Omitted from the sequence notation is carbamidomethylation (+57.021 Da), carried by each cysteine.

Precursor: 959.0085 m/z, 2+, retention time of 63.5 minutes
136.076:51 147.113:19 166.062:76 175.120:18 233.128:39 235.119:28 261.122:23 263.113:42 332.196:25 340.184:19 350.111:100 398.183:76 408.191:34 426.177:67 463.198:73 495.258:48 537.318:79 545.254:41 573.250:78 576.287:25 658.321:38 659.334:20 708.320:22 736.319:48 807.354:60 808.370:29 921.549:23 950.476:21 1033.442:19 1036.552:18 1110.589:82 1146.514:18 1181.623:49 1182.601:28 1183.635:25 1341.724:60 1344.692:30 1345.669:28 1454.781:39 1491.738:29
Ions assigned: {"y1": 175.120, "y5": 537.318, "y9": 921.549, "y11": 1183.635, "y13": 1341.724, "b3": 350.111, "b4": 463.198, "b5": 576.287, "precursor-NH3^2": 950.476}
Candidate: DN[Ammonia-loss]HLLGTFDLTGIPPAPR (uncertain, 40%)

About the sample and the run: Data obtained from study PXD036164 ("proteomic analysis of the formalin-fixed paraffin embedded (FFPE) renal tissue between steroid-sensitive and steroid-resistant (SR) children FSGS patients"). Sample species: Homo sapiens. Sample details: material: kidney biopsy, formalin-fixed paraffin-embedded; clinical group: focal segmental glomerulosclerosis (children). The protease here was trypsin. The spectra come from Q Exactive HF, and fragmentation was by HCD.